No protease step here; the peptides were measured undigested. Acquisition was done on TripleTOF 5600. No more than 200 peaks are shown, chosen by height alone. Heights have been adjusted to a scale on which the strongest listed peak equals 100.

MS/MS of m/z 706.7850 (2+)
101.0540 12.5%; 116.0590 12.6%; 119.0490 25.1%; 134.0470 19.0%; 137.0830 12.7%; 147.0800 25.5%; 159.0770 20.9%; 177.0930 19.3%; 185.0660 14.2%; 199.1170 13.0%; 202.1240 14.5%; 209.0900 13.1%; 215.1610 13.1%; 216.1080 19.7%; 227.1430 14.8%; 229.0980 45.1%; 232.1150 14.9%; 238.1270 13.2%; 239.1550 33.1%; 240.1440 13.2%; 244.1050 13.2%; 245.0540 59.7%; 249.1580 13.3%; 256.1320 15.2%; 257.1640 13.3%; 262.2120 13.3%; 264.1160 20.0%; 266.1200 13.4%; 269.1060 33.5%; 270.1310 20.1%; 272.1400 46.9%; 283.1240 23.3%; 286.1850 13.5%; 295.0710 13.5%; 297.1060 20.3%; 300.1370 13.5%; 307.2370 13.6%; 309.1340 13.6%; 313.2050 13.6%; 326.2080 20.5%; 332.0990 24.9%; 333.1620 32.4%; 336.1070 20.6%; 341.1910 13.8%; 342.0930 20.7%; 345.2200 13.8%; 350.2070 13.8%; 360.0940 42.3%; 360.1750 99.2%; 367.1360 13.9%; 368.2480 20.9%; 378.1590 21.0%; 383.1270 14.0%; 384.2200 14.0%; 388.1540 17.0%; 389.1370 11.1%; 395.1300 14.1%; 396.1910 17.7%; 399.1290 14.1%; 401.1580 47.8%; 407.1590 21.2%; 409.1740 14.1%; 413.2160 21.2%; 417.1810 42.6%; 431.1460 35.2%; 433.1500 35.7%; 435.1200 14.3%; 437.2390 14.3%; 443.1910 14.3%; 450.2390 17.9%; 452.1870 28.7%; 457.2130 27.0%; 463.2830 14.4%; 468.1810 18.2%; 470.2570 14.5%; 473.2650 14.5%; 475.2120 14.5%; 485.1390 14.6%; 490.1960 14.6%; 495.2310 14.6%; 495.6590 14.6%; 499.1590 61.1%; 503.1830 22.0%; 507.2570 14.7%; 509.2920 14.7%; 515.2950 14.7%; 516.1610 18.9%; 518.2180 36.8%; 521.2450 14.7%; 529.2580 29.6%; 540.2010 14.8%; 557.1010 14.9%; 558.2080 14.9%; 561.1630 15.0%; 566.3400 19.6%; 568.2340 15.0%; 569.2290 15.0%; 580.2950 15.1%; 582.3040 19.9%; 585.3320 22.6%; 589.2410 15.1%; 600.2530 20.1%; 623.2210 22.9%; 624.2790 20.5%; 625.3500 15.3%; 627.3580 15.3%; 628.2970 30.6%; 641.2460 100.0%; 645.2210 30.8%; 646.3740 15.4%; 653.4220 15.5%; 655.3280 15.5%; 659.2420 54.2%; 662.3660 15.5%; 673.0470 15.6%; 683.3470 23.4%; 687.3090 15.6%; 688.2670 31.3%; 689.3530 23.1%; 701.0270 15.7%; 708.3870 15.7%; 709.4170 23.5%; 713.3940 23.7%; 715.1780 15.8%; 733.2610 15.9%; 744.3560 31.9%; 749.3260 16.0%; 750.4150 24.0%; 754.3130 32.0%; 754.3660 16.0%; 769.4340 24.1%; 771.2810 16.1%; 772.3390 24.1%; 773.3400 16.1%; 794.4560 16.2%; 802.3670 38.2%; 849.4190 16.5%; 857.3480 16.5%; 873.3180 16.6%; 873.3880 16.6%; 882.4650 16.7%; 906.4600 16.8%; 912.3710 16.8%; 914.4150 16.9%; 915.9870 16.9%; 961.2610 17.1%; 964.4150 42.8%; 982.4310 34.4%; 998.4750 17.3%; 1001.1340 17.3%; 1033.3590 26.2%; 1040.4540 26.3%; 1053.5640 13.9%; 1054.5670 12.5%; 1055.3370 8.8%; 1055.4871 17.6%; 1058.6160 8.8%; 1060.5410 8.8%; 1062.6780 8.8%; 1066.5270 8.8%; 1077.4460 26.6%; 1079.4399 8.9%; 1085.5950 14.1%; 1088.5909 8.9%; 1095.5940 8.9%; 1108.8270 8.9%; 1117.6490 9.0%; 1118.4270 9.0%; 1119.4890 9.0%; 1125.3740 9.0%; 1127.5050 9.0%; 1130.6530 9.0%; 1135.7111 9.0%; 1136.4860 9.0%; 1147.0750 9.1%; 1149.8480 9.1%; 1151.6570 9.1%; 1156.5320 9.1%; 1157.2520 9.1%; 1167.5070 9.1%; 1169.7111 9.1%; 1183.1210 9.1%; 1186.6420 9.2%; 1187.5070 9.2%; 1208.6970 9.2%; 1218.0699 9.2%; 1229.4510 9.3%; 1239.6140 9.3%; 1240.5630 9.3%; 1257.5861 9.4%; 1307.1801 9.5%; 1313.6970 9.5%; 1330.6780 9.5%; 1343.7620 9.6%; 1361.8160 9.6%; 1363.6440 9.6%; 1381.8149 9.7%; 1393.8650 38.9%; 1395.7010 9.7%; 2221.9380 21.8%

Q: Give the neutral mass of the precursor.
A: Using (m/z − 1.00728) × 2, the mass is 1411.555 Da.

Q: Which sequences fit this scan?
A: DEDAPMITGFSDD, confident

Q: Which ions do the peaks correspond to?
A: 641.2460 -> y6, 659.2420 -> b6, 964.4150 -> y9-H2O, 431.1460 -> b4, 982.4310 -> y9, 754.3130 -> y7, 1077.4460 -> b10, 772.3390 -> b7, 623.2210 -> y6-H2O, 407.1590 -> int GFSD, 342.0930 -> b3-H2O, 336.1070 -> y3, 134.0470 -> y1, 912.3710 -> b9-H2O, 873.3880 -> b8, 773.3400 -> b7+i, 540.2010 -> y5, 300.1370 -> int APM

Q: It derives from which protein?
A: Sortilin-related receptor (SORL1, Q92673), residues 2196 to 2208.

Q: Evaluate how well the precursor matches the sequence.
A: That is an error of +7.4 ppm, since the calculated m/z is 706.7797.